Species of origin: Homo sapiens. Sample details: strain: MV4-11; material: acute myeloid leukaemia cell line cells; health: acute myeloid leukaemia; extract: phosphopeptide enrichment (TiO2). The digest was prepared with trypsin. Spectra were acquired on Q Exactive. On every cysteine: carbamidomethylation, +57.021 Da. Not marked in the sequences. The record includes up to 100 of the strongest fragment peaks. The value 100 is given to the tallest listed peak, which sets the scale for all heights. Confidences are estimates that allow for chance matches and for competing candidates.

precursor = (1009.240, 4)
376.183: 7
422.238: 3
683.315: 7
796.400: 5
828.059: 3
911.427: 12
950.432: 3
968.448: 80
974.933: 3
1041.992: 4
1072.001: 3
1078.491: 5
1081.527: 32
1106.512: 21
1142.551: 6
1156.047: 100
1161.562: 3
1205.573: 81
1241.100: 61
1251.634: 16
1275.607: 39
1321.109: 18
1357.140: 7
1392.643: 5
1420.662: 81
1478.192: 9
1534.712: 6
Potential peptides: {"VEFILSFIDHIAGDEDHTDGVVACAAGLIGDLCTAFGK": 0.90}
Chemical formula: C178H273N45O58S2
Monoisotopic mass: 4032.9238 Da
Explained intensity: 85%
Cleavages seen: 14 of 37
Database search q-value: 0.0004
Organism: Homo sapiens
Measured neutral mass: 4032.931 Da
Ion assignments:
| m/z | ion |
|---|---|
| 376.183 | b3 |
| 422.238 | y4 |
| 683.315 | y6 |
| 796.400 | y7 |
| 911.427 | y8 |
| 950.432 | y9-H2O |
| 968.448 | y9 |
| 1081.527 | y10 |
| 1106.512 | b20^2 |
| 1156.047 | b21^2 |
| 1205.573 | b22^2 |
| 1241.100 | b23^2 |
| 1251.634 | y12 |
| 1321.109 | b24^2 |
| 1420.662 | b27^2 |